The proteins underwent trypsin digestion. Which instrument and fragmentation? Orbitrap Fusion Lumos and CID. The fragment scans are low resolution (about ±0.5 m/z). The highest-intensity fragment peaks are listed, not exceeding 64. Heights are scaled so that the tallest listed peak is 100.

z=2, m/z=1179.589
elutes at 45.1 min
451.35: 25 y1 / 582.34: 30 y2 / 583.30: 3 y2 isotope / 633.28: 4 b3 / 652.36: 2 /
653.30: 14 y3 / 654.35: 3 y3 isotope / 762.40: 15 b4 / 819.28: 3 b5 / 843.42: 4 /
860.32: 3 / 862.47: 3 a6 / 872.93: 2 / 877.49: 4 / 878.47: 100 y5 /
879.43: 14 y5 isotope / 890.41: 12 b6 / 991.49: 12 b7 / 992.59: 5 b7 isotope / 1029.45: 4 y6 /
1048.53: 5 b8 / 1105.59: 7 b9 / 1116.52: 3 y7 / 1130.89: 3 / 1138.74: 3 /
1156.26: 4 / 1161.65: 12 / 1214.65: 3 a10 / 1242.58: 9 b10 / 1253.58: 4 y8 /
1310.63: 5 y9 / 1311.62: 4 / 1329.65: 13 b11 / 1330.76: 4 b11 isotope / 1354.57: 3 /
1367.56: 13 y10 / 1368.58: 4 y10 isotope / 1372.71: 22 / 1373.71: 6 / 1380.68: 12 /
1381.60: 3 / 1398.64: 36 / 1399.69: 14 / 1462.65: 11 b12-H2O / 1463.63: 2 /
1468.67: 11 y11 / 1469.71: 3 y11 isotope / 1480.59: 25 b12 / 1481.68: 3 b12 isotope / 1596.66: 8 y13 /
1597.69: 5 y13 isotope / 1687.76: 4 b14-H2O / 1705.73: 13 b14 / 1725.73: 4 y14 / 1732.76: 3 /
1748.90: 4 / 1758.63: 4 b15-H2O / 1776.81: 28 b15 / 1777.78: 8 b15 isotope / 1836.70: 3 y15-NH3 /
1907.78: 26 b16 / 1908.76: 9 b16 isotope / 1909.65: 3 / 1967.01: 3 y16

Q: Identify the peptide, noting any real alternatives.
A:
  [TMTpro]-SLQEGATGGHSC[Trioxidation]PQAMK[TMTpro] (very likely)

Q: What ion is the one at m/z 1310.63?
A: The peak at m/z 1310.63 is y9: the last 9 residues (GHSCPQAMK), charge 1+.

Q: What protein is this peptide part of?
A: ALK tyrosine kinase receptor (ALK, Q9UM73), residues 895 to 911.